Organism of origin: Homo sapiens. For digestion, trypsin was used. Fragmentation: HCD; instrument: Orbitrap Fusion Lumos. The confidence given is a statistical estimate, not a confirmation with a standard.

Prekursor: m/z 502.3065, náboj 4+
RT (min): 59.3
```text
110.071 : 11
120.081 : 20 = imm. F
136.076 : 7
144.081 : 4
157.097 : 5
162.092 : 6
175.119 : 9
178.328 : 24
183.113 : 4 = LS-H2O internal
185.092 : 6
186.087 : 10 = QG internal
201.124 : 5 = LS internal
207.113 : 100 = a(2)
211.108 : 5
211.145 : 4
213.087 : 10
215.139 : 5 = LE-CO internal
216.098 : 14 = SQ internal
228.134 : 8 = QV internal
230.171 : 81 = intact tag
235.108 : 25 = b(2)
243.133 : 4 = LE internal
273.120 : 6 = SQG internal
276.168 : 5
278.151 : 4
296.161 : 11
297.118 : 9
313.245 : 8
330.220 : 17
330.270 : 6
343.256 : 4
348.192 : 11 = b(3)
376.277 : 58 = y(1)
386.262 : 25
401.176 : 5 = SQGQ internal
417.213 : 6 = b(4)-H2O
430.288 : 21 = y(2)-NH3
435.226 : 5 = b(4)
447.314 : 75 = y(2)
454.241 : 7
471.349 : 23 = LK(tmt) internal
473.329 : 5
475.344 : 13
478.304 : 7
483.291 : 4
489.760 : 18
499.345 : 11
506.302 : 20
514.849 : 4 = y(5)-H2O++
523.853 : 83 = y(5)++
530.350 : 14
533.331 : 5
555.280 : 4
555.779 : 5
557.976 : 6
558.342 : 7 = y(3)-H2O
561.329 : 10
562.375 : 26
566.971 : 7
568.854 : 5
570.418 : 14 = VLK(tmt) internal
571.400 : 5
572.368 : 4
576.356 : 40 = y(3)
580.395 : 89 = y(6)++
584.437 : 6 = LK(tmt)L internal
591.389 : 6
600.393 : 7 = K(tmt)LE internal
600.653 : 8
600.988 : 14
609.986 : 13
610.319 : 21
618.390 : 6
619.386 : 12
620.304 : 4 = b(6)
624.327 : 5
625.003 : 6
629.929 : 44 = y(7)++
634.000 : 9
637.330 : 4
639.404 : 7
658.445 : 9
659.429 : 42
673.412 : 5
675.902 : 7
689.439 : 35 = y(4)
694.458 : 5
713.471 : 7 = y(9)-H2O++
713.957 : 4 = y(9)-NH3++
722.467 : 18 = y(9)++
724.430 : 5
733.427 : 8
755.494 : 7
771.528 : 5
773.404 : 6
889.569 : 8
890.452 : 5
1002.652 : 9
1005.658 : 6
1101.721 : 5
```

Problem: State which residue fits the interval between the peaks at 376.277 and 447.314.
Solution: Spacing 71.037 -> alanine (A), residue mass 71.037.

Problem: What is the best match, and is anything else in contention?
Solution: SFLSQGQVLK(tmt)LEAK(tmt)
How sure: very high, 99%
Other possibilities: none

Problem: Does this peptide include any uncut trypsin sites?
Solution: Count: 1. Location: after K10.

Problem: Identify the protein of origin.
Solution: ATP synthase peripheral stalk subunit OSCP, mitochondrial (ATP5PO, P48047), residues 163 to 176.

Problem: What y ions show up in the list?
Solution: y1, y2, y3, y4, y5, y6, y7 and y9.

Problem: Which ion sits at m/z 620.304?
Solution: m/z 620.304 corresponds to b(6), i.e. the first 6 residues (SFLSQG), charge 1+.